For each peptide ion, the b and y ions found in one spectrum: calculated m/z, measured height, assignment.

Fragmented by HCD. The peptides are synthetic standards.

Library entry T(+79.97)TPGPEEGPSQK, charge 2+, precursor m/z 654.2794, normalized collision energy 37
- 513.249 ... 100 y10²⁺
- 928.437 ... 96 y9
- 1025.490 ... 51 y10
- 516.278 ... 47 y5
- 871.416 ... 47 y8
- 436.211 ... 39 y8²⁺
- 645.320 ... 28 y6
- 459.256 ... 16 y4
- 147.113 ... 15 y1
- 774.363 ... 13 y7
- 464.722 ... 8 y9²⁺
- 563.772 ... 6 y11²⁺
- 275.171 ... 5 y2
- 362.203 ... 5 y3
- 1126.537 ... 5 y11

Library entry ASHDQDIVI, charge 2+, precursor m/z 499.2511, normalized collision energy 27
- 767.332 ... 100 b7
- 654.248 ... 57 b6
- 132.102 ... 38 y1
- 866.400 ... 35 b8
- 231.170 ... 27 y2
- 327.628 ... 10 b6²⁺
- 384.170 ... 7 b7²⁺
- 539.221 ... 5 b5
- 411.162 ... 4 b4
- 296.135 ... 2 b3
- 433.704 ... 2 b8²⁺

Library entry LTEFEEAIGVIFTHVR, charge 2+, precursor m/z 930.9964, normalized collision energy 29
- 928.536 ... 100 y8
- 1041.620 ... 40 y9
- 1112.657 ... 29 y10
- 772.446 ... 26 y6
- 1241.700 ... 24 y11
- 659.362 ... 20 y5
- 1370.743 ... 17 y12
- 820.372 ... 14 b7
- 871.515 ... 13 y7
- 175.119 ... 9 y1
- 411.246 ... 8 y3
- 512.294 ... 8 y4
- 344.182 ... 6 b3
- 1517.811 ... 6 y13
- 215.139 ... 4 b2
- 274.187 ... 4 y2
- 491.250 ... 3 b4
- 521.314 ... 3 y9²⁺
- 620.293 ... 3 b5
- 749.335 ... 3 b6
- 759.409 ... 3 y13²⁺
- 933.456 ... 3 b8
- 990.478 ... 3 b9
- 1089.546 ... 3 b10

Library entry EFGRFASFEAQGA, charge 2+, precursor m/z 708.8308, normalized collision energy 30
- 1071.489 ... 100 b9
- 708.346 ... 74 b6
- 1142.526 ... 72 b10
- 942.447 ... 54 b8
- 795.378 ... 44 b7
- 536.248 ... 40 b9²⁺
- 275.135 ... 36 y3
- 147.076 ... 23 y2
- 277.118 ... 23 b2
- 571.767 ... 19 b10²⁺
- 664.307 ... 17 b12²⁺
- 490.241 ... 12 b4
- 346.172 ... 10 y4

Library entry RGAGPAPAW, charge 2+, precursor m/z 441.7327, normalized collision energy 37
- 510.278 ... 100 b6
- 205.097 ... 25 y1
- 678.368 ... 22 b8
- 342.188 ... 18 b4
- 276.134 ... 13 y2
- 373.187 ... 9 y3
- 439.241 ... 9 b5
- 607.331 ... 6 b7
- 220.124 ... 3 b5²⁺
- 255.643 ... 2 b6²⁺

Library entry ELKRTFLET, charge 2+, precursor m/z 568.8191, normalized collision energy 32
- 120.066 ... 100 y1
- 888.530 ... 87 b7
- 775.446 ... 75 b6
- 894.504 ... 68 y7
- 1017.573 ... 57 b8
- 509.290 ... 55 b8²⁺
- 243.134 ... 44 b2
- 766.409 ... 39 y6
- 504.298 ... 25 y8²⁺
- 444.769 ... 22 b7²⁺
- 447.756 ... 14 y7²⁺
- 249.108 ... 12 y2
- 527.330 ... 10 b4
- 628.378 ... 10 b5
- 1007.588 ... 8 y8
- 388.227 ... 6 b6²⁺

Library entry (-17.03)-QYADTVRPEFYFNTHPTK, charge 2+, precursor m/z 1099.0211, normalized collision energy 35
- 345.213 ... 100 y3
- 248.160 ... 31 y2
- 147.113 ... 20 y1
- 1353.611 ... 20 b11
- 1852.829 ... 17 b15
- 817.384 ... 16 b7
- 1715.770 ... 16 b14
- 1190.548 ... 15 b10
- 1043.479 ... 14 b9
- 1614.722 ... 13 b13
- 562.214 ... 11 b5
- 1500.679 ... 10 b12
- 868.941 ... 7 y14²⁺
- 482.272 ... 6 y4
- 926.918 ... 5 b15²⁺
- 1380.658 ... 5 y11
- 346.140 ... 4 b3
- 461.167 ... 4 b4
- 583.320 ... 4 y5
- 697.363 ... 3 y6
- 858.389 ... 3 b14²⁺
- 1154.563 ... 3 y9
- 661.283 ... 2 b6
- 844.431 ... 2 y7
- 275.103 ... 1 b2
- 595.777 ... 1 b10²⁺
- 1025.968 ... 1 b17²⁺

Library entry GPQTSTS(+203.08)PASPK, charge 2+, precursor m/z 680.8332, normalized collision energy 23
- 1078.526 ... 100 y9
- 977.479 ... 87 y8
- 890.447 ... 78 y7
- 384.188 ... 64 b4
- 244.166 ... 56 y2
- 499.287 ... 52 y5
- 789.399 ... 39 y6
- 283.140 ... 37 b3
- 471.220 ... 32 b5
- 1206.585 ... 22 y10
- 331.198 ... 18 y3
- 652.322 ... 18 y11²⁺
- 155.081 ... 16 b2
- 572.267 ... 13 b6
- 603.796 ... 9 y10²⁺

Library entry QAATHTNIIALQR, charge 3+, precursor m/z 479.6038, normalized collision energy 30
- 487.299 ... 100 y4
- 600.383 ... 51 y5
- 416.262 ... 18 y3
- 175.119 ... 10 y1
- 713.467 ... 10 y6
- 827.510 ... 10 y7
- 303.178 ... 8 y2
- 928.557 ... 7 y8
- 619.354 ... 5 y11²⁺
- 654.873 ... 5 y12²⁺
- 533.312 ... 4 y9²⁺
- 200.103 ... 2 b2
- 300.695 ... 2 y5²⁺
- 362.672 ... 2 b7²⁺
- 583.836 ... 2 y10²⁺
- 724.337 ... 2 b7
- 208.634 ... 1 y3²⁺
- 837.421 ... 1 b8

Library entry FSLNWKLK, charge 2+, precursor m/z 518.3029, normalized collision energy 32
- 888.530 ... 100 y7
- 688.414 ... 93 y5
- 801.498 ... 91 y6
- 235.108 ... 56 b2
- 574.371 ... 44 y4
- 444.769 ... 40 y7²⁺
- 147.113 ... 30 y1
- 388.292 ... 29 y3
- 401.253 ... 26 y6²⁺
- 260.197 ... 24 y2
- 462.235 ... 7 b4
- 344.711 ... 6 y5²⁺
- 648.314 ... 5 b5
- 776.409 ... 4 b6
- 348.192 ... 2 b3

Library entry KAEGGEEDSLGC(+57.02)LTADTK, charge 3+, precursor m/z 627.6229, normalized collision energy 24
- 865.408 ... 100 y8
- 535.272 ... 49 y5
- 903.369 ... 47 b9
- 648.356 ... 39 y6
- 808.387 ... 29 y7
- 452.188 ... 19 b9²⁺
- 433.208 ... 17 y8²⁺
- 434.225 ... 17 y4
- 1016.453 ... 17 b10
- 248.160 ... 15 y2
- 404.697 ... 14 y7²⁺
- 816.337 ... 12 b8
- 489.750 ... 11 y9²⁺
- 537.241 ... 9 b11²⁺
- 572.267 ... 9 b6
- 617.256 ... 9 b12²⁺
- 363.187 ... 8 y3
- 1073.475 ... 8 b11
- 508.730 ... 7 b10²⁺
- 701.310 ... 7 b7
- 724.322 ... 6 b14²⁺
- 978.492 ... 6 y9
- 673.798 ... 5 b13²⁺
- 817.354 ... 5 b16²⁺
- 1233.505 ... 5 b12
- 329.182 ... 4 b3
- 408.672 ... 4 b8²⁺
- 533.266 ... 4 y10²⁺
- 147.113 ... 3 y1
- 324.682 ... 3 y6²⁺
- 1065.525 ... 3 y10
- 867.878 ... 2 b17²⁺
- 200.139 ... 1 b2
- 386.203 ... 1 b4
- 590.779 ... 1 y11²⁺

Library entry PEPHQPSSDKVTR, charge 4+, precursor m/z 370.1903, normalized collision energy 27
- 445.241 ... 100 y8²⁺
- 375.235 ... 79 y3
- 276.167 ... 75 y2
- 461.214 ... 46 b4
- 417.886 ... 40 y11³⁺
- 792.421 ... 40 y7
- 227.103 ... 37 b2
- 295.140 ... 35 b5²⁺
- 385.535 ... 30 y10³⁺
- 396.714 ... 27 y7²⁺
- 175.119 ... 22 y1
- 503.330 ... 22 y4
- 705.389 ... 22 y6
- 231.111 ... 15 b4²⁺
- 353.198 ... 15 y6²⁺
- 618.357 ... 13 y5
- 297.163 ... 11 y8³⁺
- 252.169 ... 10 y4²⁺
- 577.799 ... 9 y10²⁺
- 589.273 ... 7 b5
- 188.121 ... 6 y3²⁺
- 889.474 ... 6 y8
- 309.682 ... 5 y5²⁺
- 488.212 ... 5 b9²⁺
- 324.155 ... 3 b3
- 401.532 ... 3 b11³⁺
- 430.698 ... 3 b8²⁺
- 435.214 ... 3 b12³⁺
- 552.259 ... 3 b10²⁺